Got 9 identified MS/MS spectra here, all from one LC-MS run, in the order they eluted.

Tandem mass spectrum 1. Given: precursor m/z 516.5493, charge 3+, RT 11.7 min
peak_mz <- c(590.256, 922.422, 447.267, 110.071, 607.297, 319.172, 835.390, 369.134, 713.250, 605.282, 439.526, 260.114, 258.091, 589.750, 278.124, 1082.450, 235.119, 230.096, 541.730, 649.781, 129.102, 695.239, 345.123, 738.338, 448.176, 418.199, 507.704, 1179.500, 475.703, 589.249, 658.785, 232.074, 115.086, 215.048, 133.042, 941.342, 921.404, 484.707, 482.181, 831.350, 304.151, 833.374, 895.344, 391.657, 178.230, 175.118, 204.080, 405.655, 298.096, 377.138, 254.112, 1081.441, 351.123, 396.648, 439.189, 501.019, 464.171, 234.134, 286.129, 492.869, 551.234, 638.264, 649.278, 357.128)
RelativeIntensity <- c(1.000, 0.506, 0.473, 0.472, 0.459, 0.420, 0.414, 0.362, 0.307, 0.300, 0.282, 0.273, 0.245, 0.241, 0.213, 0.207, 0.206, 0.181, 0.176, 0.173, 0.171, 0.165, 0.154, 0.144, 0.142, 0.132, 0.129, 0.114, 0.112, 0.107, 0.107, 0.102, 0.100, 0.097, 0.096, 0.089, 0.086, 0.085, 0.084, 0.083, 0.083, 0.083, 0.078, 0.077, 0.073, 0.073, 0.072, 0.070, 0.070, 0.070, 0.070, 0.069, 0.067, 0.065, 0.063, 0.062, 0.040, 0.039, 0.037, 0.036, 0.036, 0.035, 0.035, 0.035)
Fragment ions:
mz,ion
175.118,y1
319.172,y3
447.267,y4
607.297,y5
304.151,y5++
738.338,y6
835.390,y7
418.199,y7++
922.422,y8
1082.450,y9
541.730,y9++
1179.500,y10
590.256,y10++
658.785,y11++
439.526,y11+++
492.869,y12+++
232.074,b2
369.134,b3
713.250,b6
357.128,b6++
405.655,b7++
941.342,b8
649.781,y11-H2O++
351.123,b3-H2O
448.176,b4-H2O
695.239,b6-H2O
396.648,b7-H2O++
204.080,a2
230.096,int. PC[Carbamidomethyl]-CO
235.119,int. HP
258.091,int. PC[Carbamidomethyl]
298.096,int. C[Carbamidomethyl]H
345.123,int. PC[Carbamidomethyl]S
482.181,int. HPC[Carbamidomethyl]S
110.071,immonium H
133.042,immonium C(cam)
Peptide: AC[Carbamidomethyl]HPC[Carbamidomethyl]SPMC[Carbamidomethyl]KGSR 0.99

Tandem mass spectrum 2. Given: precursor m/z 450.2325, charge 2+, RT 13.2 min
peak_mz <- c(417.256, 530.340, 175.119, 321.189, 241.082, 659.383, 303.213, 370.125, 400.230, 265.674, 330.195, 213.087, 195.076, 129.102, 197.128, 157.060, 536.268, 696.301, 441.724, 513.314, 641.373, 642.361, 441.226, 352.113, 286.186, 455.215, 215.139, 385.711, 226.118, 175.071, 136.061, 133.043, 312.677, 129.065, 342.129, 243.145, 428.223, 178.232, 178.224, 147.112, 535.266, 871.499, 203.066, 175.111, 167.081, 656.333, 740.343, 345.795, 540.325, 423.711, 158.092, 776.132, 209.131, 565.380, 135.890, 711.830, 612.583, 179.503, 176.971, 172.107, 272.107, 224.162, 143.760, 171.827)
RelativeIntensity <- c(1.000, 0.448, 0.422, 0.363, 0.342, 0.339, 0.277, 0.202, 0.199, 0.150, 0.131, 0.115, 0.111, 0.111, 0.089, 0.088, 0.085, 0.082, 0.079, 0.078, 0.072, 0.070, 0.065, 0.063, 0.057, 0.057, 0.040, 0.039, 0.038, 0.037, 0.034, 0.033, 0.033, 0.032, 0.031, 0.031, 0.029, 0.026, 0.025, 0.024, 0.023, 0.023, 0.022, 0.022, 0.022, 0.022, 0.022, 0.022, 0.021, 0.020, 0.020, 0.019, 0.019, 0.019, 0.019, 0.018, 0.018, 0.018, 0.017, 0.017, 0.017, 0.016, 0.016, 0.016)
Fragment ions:
mz,ion
147.112,y1
303.213,y2
417.256,y3
530.340,y4
265.674,y4++
659.383,y5
330.195,y5++
241.082,b2
370.125,b3
129.102,y1-H2O
286.186,y2-NH3
400.230,y3-NH3
513.314,y4-NH3
641.373,y5-H2O
642.361,y5-NH3
321.189,y5-H2O++
385.711,y6-H2O++
352.113,b3-H2O
213.087,a2
342.129,a3
441.226,p-H2O++
441.724,p-NH3++
Peptide: [Gln->pyro-Glu]-QEELNRK 0.98

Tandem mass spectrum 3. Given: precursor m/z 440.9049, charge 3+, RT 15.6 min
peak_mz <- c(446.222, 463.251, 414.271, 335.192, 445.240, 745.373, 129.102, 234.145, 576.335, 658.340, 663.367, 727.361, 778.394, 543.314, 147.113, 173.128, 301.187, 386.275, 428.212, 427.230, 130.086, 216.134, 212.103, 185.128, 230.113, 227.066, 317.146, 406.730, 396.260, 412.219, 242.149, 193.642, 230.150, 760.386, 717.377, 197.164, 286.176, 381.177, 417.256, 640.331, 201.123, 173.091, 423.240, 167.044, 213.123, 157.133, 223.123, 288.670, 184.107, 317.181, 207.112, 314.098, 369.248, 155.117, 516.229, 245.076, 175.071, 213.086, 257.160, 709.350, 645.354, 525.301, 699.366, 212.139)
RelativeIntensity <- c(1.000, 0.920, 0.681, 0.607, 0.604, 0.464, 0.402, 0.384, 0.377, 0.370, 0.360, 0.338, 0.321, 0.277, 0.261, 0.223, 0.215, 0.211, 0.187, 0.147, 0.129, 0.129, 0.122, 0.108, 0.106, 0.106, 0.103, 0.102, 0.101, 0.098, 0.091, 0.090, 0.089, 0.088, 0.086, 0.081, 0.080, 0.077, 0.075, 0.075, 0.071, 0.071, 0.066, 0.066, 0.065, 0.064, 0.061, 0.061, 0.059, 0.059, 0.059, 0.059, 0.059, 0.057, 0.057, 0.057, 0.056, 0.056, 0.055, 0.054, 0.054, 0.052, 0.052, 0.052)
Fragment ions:
mz,ion
147.113,y1
234.145,y2
335.192,y3
463.251,y4
576.335,y5
288.670,y5++
663.367,y6
778.394,y7
230.150,b2
301.187,b3
414.271,b4
543.314,b5
658.340,b6
745.373,b7
129.102,y1-H2O
130.086,y1-NH3
216.134,y2-H2O
317.181,y3-H2O
445.240,y4-H2O
446.222,y4-NH3
223.123,y4-H2O++
645.354,y6-H2O
760.386,y7-H2O
212.139,b2-H2O
213.123,b2-NH3
396.260,b4-H2O
525.301,b5-H2O
640.331,b6-H2O
727.361,b7-H2O
386.275,a4
717.377,a7
157.133,int. AI-CO
173.091,int. TA
173.128,int. SI-CO
185.128,int. AI
201.123,int. SI
212.103,int. QT-H2O
227.066,int. ED-H2O
230.113,int. QT
242.149,int. IQ
245.076,int. ED
286.176,int. TAI
317.146,int. QTS
Peptide: KTAIEDSIQTSK 0.99

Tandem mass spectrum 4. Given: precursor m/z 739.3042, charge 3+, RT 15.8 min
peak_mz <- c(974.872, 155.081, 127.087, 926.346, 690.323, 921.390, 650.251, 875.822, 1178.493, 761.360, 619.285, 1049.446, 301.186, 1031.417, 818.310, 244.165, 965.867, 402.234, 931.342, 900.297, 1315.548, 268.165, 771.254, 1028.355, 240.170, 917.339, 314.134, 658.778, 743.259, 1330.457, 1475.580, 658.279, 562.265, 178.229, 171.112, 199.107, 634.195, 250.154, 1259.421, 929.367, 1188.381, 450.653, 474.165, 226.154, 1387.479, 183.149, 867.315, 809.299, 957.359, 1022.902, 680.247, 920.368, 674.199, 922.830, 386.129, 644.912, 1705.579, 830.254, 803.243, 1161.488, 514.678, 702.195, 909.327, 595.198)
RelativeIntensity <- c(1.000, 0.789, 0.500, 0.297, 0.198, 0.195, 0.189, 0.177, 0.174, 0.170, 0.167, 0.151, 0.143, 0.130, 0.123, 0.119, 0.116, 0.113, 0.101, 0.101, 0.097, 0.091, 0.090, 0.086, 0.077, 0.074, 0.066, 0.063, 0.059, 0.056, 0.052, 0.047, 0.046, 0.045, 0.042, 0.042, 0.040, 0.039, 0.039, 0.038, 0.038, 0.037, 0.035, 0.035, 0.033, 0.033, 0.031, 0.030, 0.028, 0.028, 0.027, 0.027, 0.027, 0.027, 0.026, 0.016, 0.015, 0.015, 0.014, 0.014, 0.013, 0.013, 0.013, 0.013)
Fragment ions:
mz,ion
244.165,y2
301.186,y3
402.234,y4
562.265,y5
619.285,y6
690.323,y7
761.360,y8
921.390,y9
1049.446,y10
1178.493,y11
1315.548,y12
658.279,y12++
1475.580,y13
818.310,y14++
875.822,y15++
926.346,y16++
974.872,y17++
650.251,y17+++
1031.417,y18++
155.081,b2
268.165,b3
226.154,y2-H2O
809.299,y14-H2O++
867.315,y15-NH3++
917.339,y16-H2O++
965.867,y17-H2O++
1022.902,y18-NH3++
250.154,b3-H2O
127.087,a2
240.170,a3
171.112,int. PT-CO
199.107,int. PT
314.134,int. PTD
474.165,int. PTDC[Carbamidomethyl]
634.195,int. PTDC[Carbamidomethyl]C[Carbamidomethyl]
771.254,int. PTDC[Carbamidomethyl]C[Carbamidomethyl]H
658.778,y12++ isotope
Peptide: GPLPTDC[Carbamidomethyl]C[Carbamidomethyl]HEQC[Carbamidomethyl]AAGC[Carbamidomethyl]TGPK 0.99

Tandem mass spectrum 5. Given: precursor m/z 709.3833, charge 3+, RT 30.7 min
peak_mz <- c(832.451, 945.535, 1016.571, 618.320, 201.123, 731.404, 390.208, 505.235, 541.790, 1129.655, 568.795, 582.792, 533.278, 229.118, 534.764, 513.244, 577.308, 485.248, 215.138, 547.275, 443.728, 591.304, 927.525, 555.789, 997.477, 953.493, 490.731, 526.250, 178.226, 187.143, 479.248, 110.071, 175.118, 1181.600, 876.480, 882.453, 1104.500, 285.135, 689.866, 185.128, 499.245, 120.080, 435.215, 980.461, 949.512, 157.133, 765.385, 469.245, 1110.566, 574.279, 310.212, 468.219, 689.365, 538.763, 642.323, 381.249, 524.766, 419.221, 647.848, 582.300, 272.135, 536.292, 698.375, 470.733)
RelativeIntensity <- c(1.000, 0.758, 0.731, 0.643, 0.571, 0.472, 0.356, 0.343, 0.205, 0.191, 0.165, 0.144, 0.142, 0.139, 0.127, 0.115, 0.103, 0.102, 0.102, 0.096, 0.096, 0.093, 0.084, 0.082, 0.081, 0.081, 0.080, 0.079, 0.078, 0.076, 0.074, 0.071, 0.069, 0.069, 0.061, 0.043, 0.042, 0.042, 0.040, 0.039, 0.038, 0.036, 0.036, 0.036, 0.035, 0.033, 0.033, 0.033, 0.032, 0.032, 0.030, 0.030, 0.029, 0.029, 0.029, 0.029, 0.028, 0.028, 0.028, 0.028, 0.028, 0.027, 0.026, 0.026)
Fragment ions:
mz,ion
175.118,y1
390.208,y3
505.235,y4
618.320,y5
731.404,y6
832.451,y7
945.535,y8
1016.571,y9
1129.655,y10
949.512,y16++
229.118,b2
513.244,b4
435.215,b7++
997.477,b8
499.245,b8++
1110.566,b9
555.789,b9++
1181.600,b10
591.304,b10++
647.848,b11++
698.375,b12++
272.135,y2-NH3
927.525,y8-H2O
980.461,b8-NH3
490.731,b8-NH3++
547.275,b9-NH3++
582.300,b10-H2O++
582.792,b10-NH3++
689.365,b12-H2O++
201.123,a2
485.248,a4
157.133,int. LA-CO
185.128,int. LA
187.143,int. LT-CO
215.138,int. LT
285.135,int. FH
110.071,immonium H
120.080,immonium F
689.866,b12-H2O++ isotope
Peptide: DIFHKNNQLALTLIDTNR 0.99

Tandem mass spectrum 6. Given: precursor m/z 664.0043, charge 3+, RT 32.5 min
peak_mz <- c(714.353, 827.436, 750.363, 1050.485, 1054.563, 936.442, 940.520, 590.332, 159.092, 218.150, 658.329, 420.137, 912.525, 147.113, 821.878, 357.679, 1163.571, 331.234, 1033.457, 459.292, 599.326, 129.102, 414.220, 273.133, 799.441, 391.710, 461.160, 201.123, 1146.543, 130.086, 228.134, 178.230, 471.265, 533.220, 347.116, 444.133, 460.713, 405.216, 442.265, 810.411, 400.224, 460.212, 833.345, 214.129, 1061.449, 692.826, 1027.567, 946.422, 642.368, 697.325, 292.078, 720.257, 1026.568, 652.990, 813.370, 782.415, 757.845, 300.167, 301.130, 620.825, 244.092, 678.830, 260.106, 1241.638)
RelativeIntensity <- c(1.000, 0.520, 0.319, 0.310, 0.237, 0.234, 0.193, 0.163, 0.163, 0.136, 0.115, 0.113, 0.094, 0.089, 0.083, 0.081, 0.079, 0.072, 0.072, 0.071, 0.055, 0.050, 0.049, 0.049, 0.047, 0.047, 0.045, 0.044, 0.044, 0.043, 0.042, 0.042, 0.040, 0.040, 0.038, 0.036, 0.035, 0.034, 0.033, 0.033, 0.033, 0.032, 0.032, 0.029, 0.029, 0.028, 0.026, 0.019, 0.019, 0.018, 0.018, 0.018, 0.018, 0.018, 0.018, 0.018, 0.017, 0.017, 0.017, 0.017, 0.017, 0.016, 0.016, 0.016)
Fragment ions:
mz,ion
147.113,y1
218.150,y2
331.234,y3
459.292,y4
590.332,y5
750.363,y6
936.442,y7
1050.485,y8
1163.571,y9
214.129,b2
471.265,b5
599.326,b6
300.167,b6++
714.353,b7
357.679,b7++
827.436,b8
414.220,b8++
940.520,b9
1054.563,b10
620.825,b11++
129.102,y1-H2O
130.086,y1-NH3
201.123,y2-NH3
442.265,y4-NH3
460.212,y7-NH3++
1033.457,y8-NH3
1146.543,y9-NH3
697.325,b7-NH3
810.411,b8-NH3
405.216,b8-H2O++
757.845,b13-NH3++
821.878,b14-NH3++
799.441,a8
912.525,a9
1026.568,a10
658.329,p-NH3+++
228.134,int. LN
244.092,int. QD
260.106,int. MQ
273.133,int. NW-CO
292.078,int. C[Carbamidomethyl]M
301.130,int. NW
347.116,int. WC[Carbamidomethyl]
420.137,int. C[Carbamidomethyl]MQ
461.160,int. NWC[Carbamidomethyl]
533.220,int. C[Carbamidomethyl]MQI
159.092,immonium W
460.713,y7-NH3++ isotope
Peptide: GRLGSQDLLNWC[Carbamidomethyl]MQIAK 0.99

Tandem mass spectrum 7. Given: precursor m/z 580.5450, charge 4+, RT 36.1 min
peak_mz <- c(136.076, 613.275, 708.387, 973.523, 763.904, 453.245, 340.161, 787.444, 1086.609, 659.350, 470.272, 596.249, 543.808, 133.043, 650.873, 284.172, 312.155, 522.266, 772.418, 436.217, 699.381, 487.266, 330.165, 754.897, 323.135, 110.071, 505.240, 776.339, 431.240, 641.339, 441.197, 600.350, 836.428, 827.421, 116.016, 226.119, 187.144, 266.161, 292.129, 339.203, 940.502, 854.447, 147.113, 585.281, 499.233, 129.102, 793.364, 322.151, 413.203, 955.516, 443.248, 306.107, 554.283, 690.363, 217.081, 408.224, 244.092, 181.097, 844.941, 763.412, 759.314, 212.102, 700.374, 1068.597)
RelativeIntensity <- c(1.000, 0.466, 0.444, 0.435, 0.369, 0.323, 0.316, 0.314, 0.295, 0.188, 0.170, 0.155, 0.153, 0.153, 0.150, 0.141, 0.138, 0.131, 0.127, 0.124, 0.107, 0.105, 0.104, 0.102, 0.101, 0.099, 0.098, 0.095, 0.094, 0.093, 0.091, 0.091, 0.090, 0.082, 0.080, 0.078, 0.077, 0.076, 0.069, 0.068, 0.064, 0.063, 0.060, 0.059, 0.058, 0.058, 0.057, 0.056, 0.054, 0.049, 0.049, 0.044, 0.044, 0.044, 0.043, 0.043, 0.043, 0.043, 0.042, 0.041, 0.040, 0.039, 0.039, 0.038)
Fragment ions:
mz,ion
147.113,y1
284.172,y2
431.240,y3
659.350,y5
787.444,y6
973.523,y7
487.266,y7++
1086.609,y8
543.808,y8++
600.350,y9++
650.873,y10++
708.387,y11++
772.418,y12++
212.102,b2
340.161,b3
453.245,b4
613.275,b5
776.339,b6
129.102,y1-H2O
266.161,y2-H2O
641.339,y5-H2O
955.516,y7-H2O
1068.597,y8-H2O
699.381,y11-H2O++
763.412,y12-H2O++
763.904,y12-NH3++
844.941,y13-H2O++
322.151,b3-H2O
323.135,b3-NH3
436.217,b4-NH3
596.249,b5-NH3
759.314,b6-NH3
585.281,a5
217.081,int. DT
226.119,int. PQ
244.092,int. QD
292.129,int. YQ
312.155,int. DTI-H2O
330.165,int. DTI
339.203,int. PQL
443.248,int. DTIL
499.233,int. PQLC[Carbamidomethyl]
110.071,immonium H
133.043,immonium C(cam)
136.076,immonium Y
Peptide: NPQLC[Carbamidomethyl]YQDTILWKDIFHK 0.99

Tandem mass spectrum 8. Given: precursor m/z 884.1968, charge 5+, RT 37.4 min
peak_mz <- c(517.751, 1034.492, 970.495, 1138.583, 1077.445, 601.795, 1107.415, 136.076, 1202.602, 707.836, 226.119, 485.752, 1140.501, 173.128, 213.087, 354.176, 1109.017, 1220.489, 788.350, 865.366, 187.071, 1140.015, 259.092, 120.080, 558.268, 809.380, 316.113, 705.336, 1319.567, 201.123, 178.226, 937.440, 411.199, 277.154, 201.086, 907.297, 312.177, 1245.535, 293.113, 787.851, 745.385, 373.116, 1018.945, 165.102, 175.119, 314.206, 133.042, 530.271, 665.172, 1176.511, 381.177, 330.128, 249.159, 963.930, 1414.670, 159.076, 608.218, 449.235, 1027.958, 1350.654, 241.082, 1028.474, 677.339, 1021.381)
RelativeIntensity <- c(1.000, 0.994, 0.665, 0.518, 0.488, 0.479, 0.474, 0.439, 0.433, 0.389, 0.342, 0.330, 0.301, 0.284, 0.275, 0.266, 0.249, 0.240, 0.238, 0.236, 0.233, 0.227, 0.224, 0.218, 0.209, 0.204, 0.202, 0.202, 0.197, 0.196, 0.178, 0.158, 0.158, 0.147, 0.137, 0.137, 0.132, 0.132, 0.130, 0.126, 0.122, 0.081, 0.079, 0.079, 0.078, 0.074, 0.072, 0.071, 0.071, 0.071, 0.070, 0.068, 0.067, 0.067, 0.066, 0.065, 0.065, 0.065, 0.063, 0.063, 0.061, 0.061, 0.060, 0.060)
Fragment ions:
mz,ion
175.119,y1
312.177,y2
449.235,y3
809.380,y7
937.440,y9
1034.492,y10
517.751,y10++
601.795,y12++
1414.670,y14
707.836,y14++
787.851,y15++
1140.015,y21++
201.123,b2
314.206,b3
558.268,b5
1107.415,b10
1220.489,b11
1319.567,b12
745.385,y7-CH4SO
970.495,y10-CH4SO
485.752,y10-CH4SO++
1138.583,y12-CH4SO
1350.654,y14-CH4SO
1018.945,y19-NH3++
173.128,a2
159.076,int. DA-CO
187.071,int. DA
201.086,int. AE
213.087,int. PD
226.119,int. PQ
241.082,int. EE-H2O
249.159,int. YL-CO
259.092,int. EE
277.154,int. YL
293.113,int. EY
316.113,int. DAE
330.128,int. AEE
354.176,int. PQQ
373.116,int. C[Carbamidomethyl]PD
381.177,int. PDPA
411.199,int. PQQG
705.336,int. PQQGFF
120.080,immonium F
133.042,immonium C(cam)
136.076,immonium Y
788.350,y15++ isotope
Peptide: SLLEDDDM[Oxidation]GDLVDAEEYLVPQQGFFC[Carbamidomethyl]PDPAPGAGGM[Oxidation]VHHR 0.90

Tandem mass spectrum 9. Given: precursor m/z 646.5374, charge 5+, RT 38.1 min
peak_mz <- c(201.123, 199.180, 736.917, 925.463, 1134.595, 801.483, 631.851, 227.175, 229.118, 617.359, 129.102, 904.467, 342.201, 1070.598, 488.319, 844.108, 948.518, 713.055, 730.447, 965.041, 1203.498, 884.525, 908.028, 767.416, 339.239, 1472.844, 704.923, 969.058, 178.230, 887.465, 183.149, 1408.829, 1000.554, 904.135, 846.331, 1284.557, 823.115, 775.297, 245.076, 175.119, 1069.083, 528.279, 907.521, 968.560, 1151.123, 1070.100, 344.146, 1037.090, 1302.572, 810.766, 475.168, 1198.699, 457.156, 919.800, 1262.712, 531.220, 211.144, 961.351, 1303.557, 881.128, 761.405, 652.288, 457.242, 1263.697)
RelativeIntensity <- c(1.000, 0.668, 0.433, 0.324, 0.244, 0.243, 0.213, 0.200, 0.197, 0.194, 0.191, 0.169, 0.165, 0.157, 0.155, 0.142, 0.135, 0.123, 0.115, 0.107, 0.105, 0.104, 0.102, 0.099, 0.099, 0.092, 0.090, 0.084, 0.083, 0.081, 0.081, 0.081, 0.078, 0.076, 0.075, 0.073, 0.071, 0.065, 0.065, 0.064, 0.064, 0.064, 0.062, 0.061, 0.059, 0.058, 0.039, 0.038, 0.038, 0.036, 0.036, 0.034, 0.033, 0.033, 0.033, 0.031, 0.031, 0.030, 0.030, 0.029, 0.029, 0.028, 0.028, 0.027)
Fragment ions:
mz,ion
175.119,y1
488.319,y4
617.359,y5
730.447,y6
801.483,y7
948.518,y8
1134.595,y9
631.851,y10++
1472.844,y12
736.917,y12++
907.521,y16++
965.041,y17++
1000.554,y18++
1069.083,y19++
713.055,y19+++
767.416,y20+++
844.108,y22+++
925.463,y24+++
227.175,b2
342.201,b3
884.525,y8-CH4SO
1070.598,y9-CH4SO
1198.699,y10-CH4SO
1408.829,y12-CH4SO
704.923,y12-CH4SO++
968.560,y18-CH4SO++
1037.090,y19-CH4SO++
199.180,a2
183.149,int. PI-CO
201.123,int. SI
211.144,int. PI
229.118,int. LD
245.076,int. DE
339.239,int. PIK
344.146,int. DID
475.168,int. DETE
531.220,int. TEYH
908.028,y16++ isotope
969.058,y18-CH4SO++ isotope
Peptide: LLDIDETEYHADGGKVPIKWM[Oxidation]ALESILR 0.99

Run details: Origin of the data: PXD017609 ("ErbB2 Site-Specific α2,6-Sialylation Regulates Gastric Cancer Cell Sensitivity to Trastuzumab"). Species: Homo sapiens. Experimental condition: material: ErbB2 immunoprecipitate, gel band. Peptides were generated by digestion with trypsin. The mass spectrometer used was Orbitrap Fusion, with HCD as the fragmentation method.